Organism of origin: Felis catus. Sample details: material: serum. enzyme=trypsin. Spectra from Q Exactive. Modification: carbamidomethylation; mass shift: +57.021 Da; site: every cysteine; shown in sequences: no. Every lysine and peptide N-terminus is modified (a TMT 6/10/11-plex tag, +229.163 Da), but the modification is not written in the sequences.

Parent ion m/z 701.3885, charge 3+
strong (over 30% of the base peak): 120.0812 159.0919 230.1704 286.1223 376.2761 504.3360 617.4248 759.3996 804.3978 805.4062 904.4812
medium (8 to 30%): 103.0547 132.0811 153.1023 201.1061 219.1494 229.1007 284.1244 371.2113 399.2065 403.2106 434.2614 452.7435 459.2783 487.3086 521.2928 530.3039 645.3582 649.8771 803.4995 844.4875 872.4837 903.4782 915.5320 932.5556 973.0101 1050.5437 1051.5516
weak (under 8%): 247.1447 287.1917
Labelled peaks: none
Interpretation: none found